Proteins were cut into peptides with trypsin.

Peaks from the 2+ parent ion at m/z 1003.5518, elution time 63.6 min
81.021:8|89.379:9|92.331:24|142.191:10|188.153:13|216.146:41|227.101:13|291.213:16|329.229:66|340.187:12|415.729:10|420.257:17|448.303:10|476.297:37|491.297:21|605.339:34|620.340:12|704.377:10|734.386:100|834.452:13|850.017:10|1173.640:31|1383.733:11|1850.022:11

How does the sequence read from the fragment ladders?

Precursor at m/z 1003.5518 and 2+, hence neutral mass 2005.089 Da.

The y ladder begins at 19.018 (water plus a proton) and is read from the C-terminus:
y1 291.213: +272.195 = K(+144.10)
y2 420.257: +129.044 = E
y3 491.297: +71.040 = A
y4 620.340: +129.043 = E
y6 834.452: +214.112 = a gap (could be D + V, or L/I + T, in either order)
y(n) 1173.640: +339.188 = a gap, not read here
End of the y ladder to MH+: 832.46 = a gap, not read here

b-ion ladder, read starting at the N-terminus, from a single proton (1.007):
b1 216.146: +215.139 = A with the terminal +144.10
b2 329.229: +113.083 = L/I
b3 476.297: +147.068 = F
b4 605.339: +129.042 = E
b5 734.386: +129.047 = E

b 734.386 plus y 1173.640 differs from the neutral mass plus two protons by 99.08 = V

Together the steps give [iTRAQ4plex]-ALFEEV<339.188><214.112>EAEK[iTRAQ4plex], with each open stretch written as its mass. Any L could be I.

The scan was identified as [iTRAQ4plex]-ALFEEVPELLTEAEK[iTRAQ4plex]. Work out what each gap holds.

339.188 Da is PEL, whose residues add up to 339.179.
214.112 Da is LT, whose residues add up to 214.132.
Peptide mass: 2005.086 Da (calculated).

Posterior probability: 99%
Peaks accounted for: 734.386 is b5, 329.229 is b2, 216.146 is b1, 476.297 is b3, 605.339 is b4, 1173.640 is y9, 491.297 is y3, 420.257 is y2, 291.213 is y1, 227.101 is internal-PE, 188.153 is a1, 834.452 is y6, 340.187 is internal-PEL, 620.340 is y4, 1383.733 is y11-H2O, 448.303 is a3